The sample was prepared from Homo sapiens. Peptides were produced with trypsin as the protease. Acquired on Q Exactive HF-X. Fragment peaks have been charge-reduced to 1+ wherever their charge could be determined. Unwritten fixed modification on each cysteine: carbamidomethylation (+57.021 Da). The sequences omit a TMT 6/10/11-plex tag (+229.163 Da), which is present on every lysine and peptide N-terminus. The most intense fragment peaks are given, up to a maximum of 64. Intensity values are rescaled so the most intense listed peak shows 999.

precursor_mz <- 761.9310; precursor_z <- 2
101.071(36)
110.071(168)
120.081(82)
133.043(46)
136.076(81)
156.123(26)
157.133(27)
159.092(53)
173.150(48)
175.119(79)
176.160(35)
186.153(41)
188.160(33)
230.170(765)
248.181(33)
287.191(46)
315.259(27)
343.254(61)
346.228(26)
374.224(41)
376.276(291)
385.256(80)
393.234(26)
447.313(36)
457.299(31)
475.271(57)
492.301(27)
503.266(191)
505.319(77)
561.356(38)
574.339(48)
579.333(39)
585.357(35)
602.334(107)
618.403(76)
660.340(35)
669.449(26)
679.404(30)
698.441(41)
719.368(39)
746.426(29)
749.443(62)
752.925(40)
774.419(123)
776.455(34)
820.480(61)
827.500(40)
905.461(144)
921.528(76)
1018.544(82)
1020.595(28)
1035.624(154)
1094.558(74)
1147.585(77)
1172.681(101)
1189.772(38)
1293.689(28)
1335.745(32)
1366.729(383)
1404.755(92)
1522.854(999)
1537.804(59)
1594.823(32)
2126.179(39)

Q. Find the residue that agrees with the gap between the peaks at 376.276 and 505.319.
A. The residue mass of glutamate (E) is 129.043, which matches the gap of 129.043.

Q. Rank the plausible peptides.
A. {"GSEVTAMLEK": "very strong, 99%"}

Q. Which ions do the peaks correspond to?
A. 1522.854 = p; 230.170 = cleaved tag; 376.276 = y1; 503.266 = b3; 905.461 = b7; 774.419 = b6; 602.334 = b4; 1018.544 = b8; 505.319 = y2; 1147.585 = b9; 921.528 = y6; 618.403 = y3; 749.443 = y4; 820.480 = y5; 475.271 = a3; 574.339 = a4; 287.191 = b1; 374.224 = b2; 752.925 = p-H2O^2; 746.426 = a6; 1020.595 = y7; 346.228 = a2

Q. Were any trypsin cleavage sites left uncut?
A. There are none.

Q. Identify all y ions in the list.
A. y1, y2, y3, y4, y5, y6 and y7.

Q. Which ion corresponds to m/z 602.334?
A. m/z: 602.334 | Ion: b4 | Description: the first 4 residues (GSEV), charge 1+

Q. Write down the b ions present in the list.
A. b1, b2, b3, b4, b6, b7, b8 and b9.